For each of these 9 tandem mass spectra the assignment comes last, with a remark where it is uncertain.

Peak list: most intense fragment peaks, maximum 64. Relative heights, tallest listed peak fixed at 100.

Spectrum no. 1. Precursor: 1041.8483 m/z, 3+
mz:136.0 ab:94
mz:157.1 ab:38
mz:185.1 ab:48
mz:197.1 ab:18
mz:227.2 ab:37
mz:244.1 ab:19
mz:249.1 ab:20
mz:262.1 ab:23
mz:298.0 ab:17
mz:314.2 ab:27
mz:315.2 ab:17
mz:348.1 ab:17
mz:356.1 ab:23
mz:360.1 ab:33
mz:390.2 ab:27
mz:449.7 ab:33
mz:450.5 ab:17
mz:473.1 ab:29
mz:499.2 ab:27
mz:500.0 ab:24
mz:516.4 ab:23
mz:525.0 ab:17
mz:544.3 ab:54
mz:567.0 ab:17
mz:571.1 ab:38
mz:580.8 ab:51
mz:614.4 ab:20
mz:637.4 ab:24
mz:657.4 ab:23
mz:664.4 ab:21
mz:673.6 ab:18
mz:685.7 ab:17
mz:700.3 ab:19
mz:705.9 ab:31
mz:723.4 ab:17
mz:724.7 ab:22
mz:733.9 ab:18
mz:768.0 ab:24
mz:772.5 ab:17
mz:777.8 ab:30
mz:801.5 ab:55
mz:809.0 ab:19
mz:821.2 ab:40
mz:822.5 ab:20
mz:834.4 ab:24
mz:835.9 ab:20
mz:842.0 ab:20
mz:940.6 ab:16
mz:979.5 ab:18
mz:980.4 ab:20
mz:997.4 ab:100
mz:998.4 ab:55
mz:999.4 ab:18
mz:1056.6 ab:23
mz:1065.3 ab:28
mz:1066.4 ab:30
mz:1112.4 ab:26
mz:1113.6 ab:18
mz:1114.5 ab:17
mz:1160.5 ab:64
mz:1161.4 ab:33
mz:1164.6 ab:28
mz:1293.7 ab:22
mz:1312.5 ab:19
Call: no reliable match

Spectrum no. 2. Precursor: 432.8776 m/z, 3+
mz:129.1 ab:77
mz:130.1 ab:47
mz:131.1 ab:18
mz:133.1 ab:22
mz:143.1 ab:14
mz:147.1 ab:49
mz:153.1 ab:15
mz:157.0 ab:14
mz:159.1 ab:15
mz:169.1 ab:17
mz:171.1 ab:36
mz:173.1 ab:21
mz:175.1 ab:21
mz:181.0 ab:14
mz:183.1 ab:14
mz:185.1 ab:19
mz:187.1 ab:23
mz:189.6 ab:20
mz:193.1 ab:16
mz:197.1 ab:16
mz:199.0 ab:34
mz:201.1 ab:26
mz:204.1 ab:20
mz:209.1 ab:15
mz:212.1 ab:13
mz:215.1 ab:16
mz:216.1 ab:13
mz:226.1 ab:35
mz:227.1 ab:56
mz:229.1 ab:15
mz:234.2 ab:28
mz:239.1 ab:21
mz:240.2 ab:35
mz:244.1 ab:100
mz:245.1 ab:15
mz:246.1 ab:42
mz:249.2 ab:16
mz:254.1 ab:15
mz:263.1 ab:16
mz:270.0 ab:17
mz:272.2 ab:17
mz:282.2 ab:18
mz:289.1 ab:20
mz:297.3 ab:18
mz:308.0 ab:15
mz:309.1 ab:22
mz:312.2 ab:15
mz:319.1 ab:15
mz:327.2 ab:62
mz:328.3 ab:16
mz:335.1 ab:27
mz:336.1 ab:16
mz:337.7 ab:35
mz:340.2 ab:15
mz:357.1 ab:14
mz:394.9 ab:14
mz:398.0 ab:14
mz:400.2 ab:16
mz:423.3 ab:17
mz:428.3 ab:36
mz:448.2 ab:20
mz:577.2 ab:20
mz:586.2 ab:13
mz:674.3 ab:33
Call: RSTPT[+79.9663]PELTSK
Est. probability: 0.60
Not ruled out: RST[+79.9663]PTPELTSK, probability 0.35
Positional isomers that this scan does not fully resolve.
Species: Rattus norvegicus
Ions assigned, taking the likeliest candidate: 129.1 -> a1 or y1-H2O; 147.1 -> y1; 173.1 -> b3++; 226.1 -> b2-H2O; 227.1 -> b2-NH3; 234.2 -> y2; 244.1 -> b2; 263.1 -> b5-H3PO4++; 289.1 -> y5++; 312.2 -> b5++; 327.2 -> b3-H2O; 335.1 -> y3; 337.7 -> y6++; 400.2 -> prec-H3PO4+++; 428.3 -> y7++; 448.2 -> y4; 577.2 -> y5; 674.3 -> y6

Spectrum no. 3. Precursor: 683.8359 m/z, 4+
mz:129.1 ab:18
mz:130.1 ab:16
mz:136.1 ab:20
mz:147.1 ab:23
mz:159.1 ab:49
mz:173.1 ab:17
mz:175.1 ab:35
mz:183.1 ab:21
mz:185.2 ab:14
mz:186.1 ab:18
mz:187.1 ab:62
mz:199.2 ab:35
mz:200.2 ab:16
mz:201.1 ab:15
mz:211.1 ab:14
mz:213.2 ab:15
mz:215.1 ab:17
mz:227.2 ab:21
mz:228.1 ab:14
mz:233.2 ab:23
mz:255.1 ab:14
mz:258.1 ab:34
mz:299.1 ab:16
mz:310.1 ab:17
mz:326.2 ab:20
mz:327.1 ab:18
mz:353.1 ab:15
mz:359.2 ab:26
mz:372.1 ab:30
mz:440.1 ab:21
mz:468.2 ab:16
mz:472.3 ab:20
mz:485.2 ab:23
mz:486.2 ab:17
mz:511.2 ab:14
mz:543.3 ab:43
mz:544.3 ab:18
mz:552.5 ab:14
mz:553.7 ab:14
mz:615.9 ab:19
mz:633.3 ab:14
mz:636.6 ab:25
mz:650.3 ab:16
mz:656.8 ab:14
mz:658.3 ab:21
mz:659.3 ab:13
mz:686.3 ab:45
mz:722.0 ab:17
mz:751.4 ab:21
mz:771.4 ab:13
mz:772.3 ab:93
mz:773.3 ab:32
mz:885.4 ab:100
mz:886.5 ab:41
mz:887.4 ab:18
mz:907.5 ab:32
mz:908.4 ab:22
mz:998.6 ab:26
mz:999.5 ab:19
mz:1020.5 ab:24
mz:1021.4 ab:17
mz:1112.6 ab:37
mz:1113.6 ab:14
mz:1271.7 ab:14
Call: unidentified

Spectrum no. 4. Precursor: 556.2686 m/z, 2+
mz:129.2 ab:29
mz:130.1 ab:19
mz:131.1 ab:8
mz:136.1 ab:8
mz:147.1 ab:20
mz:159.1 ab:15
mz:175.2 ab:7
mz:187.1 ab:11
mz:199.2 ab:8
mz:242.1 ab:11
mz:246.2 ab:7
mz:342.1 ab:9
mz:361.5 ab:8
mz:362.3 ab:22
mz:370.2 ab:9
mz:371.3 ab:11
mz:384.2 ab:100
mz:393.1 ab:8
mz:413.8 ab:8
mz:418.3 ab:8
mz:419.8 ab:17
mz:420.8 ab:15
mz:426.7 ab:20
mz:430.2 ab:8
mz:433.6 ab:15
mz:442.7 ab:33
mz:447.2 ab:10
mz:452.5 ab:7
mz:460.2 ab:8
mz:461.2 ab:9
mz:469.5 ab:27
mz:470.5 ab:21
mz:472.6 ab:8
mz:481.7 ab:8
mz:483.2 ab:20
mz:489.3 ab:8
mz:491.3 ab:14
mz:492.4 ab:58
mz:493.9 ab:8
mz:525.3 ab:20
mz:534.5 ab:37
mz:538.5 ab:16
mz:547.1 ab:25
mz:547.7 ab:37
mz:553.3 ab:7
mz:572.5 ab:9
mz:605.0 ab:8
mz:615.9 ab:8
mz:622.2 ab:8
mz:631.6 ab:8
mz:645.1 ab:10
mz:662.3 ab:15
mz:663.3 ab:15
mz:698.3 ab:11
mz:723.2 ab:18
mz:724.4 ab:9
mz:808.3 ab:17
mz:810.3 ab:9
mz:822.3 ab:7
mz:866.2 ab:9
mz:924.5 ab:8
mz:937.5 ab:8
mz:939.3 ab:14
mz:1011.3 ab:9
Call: none found

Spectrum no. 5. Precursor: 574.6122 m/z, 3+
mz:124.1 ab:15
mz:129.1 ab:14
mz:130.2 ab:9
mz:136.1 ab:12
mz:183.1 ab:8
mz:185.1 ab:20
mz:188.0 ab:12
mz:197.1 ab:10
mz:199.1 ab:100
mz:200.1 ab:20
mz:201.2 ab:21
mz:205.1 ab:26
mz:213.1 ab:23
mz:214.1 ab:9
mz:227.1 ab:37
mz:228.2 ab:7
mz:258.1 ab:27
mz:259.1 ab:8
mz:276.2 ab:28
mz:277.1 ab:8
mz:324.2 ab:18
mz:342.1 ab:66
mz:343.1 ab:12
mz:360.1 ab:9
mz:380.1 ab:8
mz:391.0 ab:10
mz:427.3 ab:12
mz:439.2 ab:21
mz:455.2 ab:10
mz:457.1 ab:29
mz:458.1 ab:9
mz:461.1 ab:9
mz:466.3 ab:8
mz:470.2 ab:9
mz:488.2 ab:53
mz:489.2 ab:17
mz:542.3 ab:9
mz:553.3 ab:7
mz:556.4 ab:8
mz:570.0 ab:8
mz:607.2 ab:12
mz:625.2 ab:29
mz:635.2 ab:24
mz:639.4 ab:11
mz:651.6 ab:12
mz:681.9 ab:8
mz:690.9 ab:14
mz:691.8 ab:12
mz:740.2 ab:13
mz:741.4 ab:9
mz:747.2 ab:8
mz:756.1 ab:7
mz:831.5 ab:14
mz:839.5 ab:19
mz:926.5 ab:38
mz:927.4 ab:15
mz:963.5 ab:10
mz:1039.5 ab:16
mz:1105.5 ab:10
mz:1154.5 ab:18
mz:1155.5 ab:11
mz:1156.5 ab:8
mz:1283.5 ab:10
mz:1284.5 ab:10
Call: no peptide assigned

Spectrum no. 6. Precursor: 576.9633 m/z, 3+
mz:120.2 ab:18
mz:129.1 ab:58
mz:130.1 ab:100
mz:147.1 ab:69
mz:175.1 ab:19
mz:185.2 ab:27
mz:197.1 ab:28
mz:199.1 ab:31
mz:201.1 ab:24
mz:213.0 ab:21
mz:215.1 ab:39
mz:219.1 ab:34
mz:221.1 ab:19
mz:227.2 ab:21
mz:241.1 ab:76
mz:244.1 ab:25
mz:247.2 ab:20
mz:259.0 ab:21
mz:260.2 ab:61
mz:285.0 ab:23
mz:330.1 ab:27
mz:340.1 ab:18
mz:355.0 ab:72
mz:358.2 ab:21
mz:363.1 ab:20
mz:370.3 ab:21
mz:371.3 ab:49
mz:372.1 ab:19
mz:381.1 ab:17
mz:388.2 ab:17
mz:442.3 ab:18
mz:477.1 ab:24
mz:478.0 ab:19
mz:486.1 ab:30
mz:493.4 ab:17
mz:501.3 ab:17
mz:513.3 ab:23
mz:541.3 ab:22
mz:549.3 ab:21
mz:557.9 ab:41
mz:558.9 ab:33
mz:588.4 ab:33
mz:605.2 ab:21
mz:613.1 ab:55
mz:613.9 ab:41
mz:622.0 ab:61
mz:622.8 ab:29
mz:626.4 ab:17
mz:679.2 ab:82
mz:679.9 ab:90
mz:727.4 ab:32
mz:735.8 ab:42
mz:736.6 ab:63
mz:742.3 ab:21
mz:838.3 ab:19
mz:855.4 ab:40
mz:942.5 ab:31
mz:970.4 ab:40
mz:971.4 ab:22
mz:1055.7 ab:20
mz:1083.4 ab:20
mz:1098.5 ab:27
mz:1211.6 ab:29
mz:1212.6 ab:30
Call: EIQY[+79.9663]LKDLIEEVR selected as M+1
Est. probability: 0.50
Not ruled out: NY[+79.9663]TAILFTHAEKIK, probability 0.25; another sequence or form, probability 0.25
Another sequence also explains some of the peaks.
Ions assigned, taking the likeliest candidate: 175.1 -> y1; 215.1 -> a2; 371.3 -> b3; 486.1 -> b7++; 501.3 -> y8++; 557.9 -> y9++; 679.2 -> y10++; 727.4 -> b5; 855.4 -> b6; 970.4 -> b7; 971.4 -> b7 13C; 1083.4 -> b8

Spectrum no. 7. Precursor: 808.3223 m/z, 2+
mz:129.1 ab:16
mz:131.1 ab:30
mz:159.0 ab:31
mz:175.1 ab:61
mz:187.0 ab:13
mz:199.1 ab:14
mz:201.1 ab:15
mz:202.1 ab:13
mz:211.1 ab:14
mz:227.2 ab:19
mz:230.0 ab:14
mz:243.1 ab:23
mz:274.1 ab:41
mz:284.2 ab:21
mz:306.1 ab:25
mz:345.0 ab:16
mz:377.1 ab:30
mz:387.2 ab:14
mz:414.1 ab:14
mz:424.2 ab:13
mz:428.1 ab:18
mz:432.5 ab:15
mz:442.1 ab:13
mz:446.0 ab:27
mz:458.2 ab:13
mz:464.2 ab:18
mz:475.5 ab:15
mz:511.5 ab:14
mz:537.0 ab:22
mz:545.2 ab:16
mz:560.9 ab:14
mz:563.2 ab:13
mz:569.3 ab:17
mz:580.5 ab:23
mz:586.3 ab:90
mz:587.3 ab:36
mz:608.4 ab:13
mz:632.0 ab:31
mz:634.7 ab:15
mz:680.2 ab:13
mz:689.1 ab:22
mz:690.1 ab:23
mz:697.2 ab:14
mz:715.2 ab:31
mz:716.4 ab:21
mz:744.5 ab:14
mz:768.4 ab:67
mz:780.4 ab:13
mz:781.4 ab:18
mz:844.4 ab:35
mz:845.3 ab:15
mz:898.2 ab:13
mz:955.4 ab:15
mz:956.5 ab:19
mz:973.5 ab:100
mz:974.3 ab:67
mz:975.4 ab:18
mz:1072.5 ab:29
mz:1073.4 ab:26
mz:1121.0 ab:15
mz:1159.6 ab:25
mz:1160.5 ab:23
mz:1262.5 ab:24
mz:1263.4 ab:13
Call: SADCS[+79.9663]VEEEPWKR
Est. probability: 0.75
Not ruled out: S[+79.9663]ADCSVEEEPWKR, probability 0.25
Positional isomers that this scan does not fully resolve.
Species: Rattus norvegicus
Ions assigned, taking the likeliest candidate: 131.1 -> a2; 175.1 -> y1; 274.1 -> b3; 377.1 -> b4; 446.0 -> b5-H3PO4; 537.0 -> y8++; 545.2 -> b6-H3PO4; 569.3 -> y4-NH3; 586.3 -> y4; 587.3 -> y4 13C; 715.2 -> y5; 844.4 -> y6; 845.3 -> y6 13C; 955.4 -> y7-H2O; 973.5 -> y7; 974.3 -> y7 13C; 1072.5 -> y8

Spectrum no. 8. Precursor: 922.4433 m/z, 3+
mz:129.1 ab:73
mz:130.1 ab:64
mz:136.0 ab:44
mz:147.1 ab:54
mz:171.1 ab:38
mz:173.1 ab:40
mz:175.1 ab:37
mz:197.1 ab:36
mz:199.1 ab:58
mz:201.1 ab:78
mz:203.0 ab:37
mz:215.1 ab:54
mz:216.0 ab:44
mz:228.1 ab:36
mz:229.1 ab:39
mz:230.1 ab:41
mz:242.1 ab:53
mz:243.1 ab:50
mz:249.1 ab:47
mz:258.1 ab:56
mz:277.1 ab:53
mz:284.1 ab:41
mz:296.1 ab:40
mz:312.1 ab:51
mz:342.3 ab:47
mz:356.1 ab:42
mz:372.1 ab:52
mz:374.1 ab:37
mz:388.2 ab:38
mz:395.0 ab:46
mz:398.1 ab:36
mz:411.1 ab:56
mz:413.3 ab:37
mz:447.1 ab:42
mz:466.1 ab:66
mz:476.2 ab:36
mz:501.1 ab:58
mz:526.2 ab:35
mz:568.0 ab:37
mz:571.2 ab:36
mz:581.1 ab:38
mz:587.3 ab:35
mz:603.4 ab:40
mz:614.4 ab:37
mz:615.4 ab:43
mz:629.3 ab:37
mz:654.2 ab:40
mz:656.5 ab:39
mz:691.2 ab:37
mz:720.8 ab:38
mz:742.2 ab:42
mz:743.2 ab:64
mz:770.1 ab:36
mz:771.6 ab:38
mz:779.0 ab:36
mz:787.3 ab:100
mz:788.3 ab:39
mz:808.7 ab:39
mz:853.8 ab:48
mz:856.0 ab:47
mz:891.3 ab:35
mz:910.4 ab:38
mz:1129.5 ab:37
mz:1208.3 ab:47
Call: not identified

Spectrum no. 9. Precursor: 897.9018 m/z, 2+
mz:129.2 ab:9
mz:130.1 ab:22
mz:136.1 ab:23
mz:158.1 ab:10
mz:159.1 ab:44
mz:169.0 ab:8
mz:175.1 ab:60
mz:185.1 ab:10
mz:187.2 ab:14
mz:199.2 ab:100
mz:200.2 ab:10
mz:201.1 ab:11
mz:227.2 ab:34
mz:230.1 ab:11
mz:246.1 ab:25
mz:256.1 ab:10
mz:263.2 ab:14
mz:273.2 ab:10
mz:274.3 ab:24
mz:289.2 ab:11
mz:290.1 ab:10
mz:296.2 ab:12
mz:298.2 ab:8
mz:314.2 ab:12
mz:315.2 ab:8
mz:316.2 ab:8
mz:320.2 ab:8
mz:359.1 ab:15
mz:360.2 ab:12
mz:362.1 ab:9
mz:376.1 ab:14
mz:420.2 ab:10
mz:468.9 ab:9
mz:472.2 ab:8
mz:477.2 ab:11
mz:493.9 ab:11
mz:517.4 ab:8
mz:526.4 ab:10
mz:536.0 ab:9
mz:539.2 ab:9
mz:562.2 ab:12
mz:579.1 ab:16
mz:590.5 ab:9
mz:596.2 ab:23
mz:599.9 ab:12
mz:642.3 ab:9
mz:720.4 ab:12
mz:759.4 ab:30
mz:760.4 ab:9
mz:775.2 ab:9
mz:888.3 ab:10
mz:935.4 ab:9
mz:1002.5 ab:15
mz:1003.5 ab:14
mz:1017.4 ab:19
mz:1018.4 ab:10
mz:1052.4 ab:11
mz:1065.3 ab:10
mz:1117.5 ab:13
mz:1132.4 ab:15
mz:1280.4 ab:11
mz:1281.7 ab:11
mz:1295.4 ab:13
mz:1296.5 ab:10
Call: unassigned

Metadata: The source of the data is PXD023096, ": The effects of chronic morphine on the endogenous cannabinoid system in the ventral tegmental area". Sample: Rattus norvegicus. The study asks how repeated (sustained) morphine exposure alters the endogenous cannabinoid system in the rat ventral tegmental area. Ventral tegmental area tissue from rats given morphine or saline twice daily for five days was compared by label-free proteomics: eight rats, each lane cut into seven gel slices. The data come from Orbitrap Fusion Lumos. Fragments were measured at unit resolution, so match them within 0.5 m/z.